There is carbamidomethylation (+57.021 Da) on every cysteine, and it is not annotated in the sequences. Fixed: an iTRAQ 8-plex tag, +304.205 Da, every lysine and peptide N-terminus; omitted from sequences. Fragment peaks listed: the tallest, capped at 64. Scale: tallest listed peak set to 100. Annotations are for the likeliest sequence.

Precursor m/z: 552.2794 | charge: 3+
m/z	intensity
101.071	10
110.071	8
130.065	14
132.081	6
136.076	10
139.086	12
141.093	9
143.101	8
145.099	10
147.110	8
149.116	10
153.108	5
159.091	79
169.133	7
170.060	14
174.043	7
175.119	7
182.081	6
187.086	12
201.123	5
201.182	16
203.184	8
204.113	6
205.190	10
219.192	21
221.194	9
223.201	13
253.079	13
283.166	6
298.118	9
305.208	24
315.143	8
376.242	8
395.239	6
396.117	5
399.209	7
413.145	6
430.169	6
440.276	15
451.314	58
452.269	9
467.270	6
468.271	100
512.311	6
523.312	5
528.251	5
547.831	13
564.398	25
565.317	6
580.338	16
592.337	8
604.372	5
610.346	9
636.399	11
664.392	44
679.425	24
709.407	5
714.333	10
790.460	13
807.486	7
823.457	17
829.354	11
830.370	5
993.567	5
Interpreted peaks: {"y1": 175.12, "y3": 399.21, "y4": 528.25, "y5": 714.33, "y6": 829.35, "b2": 580.34, "imm Q": 101.07, "imm H": 110.07, "imm W": 159.09}
What it could be:
- FQFVDWEHSR (prob. 80%)

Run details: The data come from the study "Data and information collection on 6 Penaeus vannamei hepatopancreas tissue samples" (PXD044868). Sample from Penaeus vannamei. Sample details: material: hepatopancreas; treatment: white spot syndrome virus infection; time: 12 h post infection. Digest: trypsin. The mass spectrometer used for acquisition was Q Exactive HF.